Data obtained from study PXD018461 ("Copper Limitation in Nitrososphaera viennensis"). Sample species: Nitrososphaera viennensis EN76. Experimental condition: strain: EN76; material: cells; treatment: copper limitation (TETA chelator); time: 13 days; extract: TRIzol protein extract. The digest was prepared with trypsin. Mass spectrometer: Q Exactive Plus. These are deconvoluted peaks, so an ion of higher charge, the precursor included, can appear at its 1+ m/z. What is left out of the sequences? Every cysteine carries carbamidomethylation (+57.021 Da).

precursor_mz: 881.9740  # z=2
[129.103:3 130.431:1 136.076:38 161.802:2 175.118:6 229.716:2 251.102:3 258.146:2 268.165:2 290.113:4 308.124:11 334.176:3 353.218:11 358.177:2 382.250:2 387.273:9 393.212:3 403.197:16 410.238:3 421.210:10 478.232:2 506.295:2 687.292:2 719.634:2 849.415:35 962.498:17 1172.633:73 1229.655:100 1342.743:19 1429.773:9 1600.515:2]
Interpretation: IGYSLGPLLSMEDVLR
Est. probability: 99%
Monoisotopic mass: 1761.9335 Da; Intensity explained: 91%; Backbone bonds with an ion: 8 of 15; Order taken from the database: I1-Y3, P7-L8, S10-D13, V14-L15
Ions assigned:
- Y immonium, 136.08
- y1, 175.12
- int(YS), 251.10
- int(SLG), 258.15
- int(LGP), 268.17
- int(GYS-H2O), 290.11
- int(GYS), 308.12
- b3, 334.18
- y3, 387.27
- a4, 393.21
- b4-H2O, 403.20
- b4, 421.21
- y7, 849.42
- y8, 962.50
- y10, 1172.63
- y11, 1229.66
- y12, 1342.74
- y13, 1429.77